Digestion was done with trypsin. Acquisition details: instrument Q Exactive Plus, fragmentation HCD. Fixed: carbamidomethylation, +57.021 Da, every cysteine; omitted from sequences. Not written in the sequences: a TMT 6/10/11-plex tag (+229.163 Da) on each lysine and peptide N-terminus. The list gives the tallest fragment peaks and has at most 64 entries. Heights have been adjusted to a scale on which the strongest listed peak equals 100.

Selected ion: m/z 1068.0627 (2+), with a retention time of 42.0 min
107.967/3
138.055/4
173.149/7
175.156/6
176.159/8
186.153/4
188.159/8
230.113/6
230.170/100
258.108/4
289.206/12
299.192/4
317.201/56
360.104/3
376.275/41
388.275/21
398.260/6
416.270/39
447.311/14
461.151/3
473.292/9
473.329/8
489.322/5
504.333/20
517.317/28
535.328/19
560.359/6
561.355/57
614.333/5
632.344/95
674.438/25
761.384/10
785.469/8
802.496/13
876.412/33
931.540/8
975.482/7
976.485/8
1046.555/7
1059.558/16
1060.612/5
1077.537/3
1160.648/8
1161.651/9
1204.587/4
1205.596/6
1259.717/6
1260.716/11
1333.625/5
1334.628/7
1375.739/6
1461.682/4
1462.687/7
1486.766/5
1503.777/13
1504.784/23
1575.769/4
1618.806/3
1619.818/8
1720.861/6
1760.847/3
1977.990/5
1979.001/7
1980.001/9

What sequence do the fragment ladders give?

Precursor (2+) at m/z 1068.0627: neutral mass 2134.111 Da.

y-ion ladder, read starting at the C-terminus, from H2O plus a proton (19.018):
y1 376.275: +357.257 = K(+229.16)
y2 447.311: +71.036 = A
y3 504.333: +57.022 = G
y4 561.355: +57.022 = G
y5 674.438: +113.083 = L/I
y6 802.496: +128.058 = Q
y7 931.540: +129.044 = E
y9 1160.648: +229.108 = perhaps Q + T (order unknown)
y10 1259.717: +99.069 = V
y12 1503.777: +244.060 = perhaps D + E (order unknown)
y13 1618.806: +115.029 = a mass that would fit D
Difference between MH+ and the last y ion: 516.31 = perhaps M + R, after taking off the terminal +229.16 (order unknown)

b fragments, read from the N-terminus, starting with one proton (1.007):
b1 317.201: +316.194 = S with the terminal +229.16
b2 416.270: +99.069 = V
b3 517.317: +101.047 = T
b4 632.344: +115.027 = a mass that would fit D
b5 761.384: +129.040 = E
b6 876.412: +115.028 = D
b7 975.482: +99.070 = V
b9 1204.587: +229.105 = perhaps Q + T (order unknown)
b10 1333.625: +129.038 = E
b11 1461.682: +128.057 = Q

From these steps alone: SVT[gap 115.027]EDV[gap 229.105]EQLGGAK. Each L may be isoleucine.

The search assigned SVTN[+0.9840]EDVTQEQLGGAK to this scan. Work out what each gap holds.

The gap of 115.027 is N[+0.9840], calculated 115.027.
The gap of 229.105 is TQ, calculated 229.106.
Its calculated mass is 2134.116 Da, and the precursor gives 2134.111.

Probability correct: 99%
Fragment matches: 230.170 [cleaved tag] | 632.344 [b4] | 561.355 [y4] | 317.201 [b1] | 376.275 [y1] | 416.270 [b2] | 876.412 [b6] | 517.317 [b3] | 674.438 [y5] | 388.275 [a2] | 504.333 [y3] | 1059.558 [precursor-NH3 2+] | 447.311 [y2] | 1503.777 [y12] | 802.496 [y6] | 289.206 [a1] | 761.384 [b5] | 1161.651 [y9 iso1] | 976.485 [b7 iso1] | 931.540 [y7] | 785.469 [y6-NH3] | 1160.648 [y9] | 975.482 [b7] | 1334.628 [b10 iso1] | 1259.717 [y10] | 398.260 [b2-H2O] | 230.113 [int(TQ)] | 1333.625 [b10] | 489.322 [a3] | 614.333 [b4-H2O] | 1486.766 [y12-NH3] | 258.108 [int(QE)] | 1204.587 [b9] | 1461.682 [b11] | 1618.806 [y13] | 360.104 [int(N[+0.9840]ED)] | 461.151 [int(TN[+0.9840]ED)]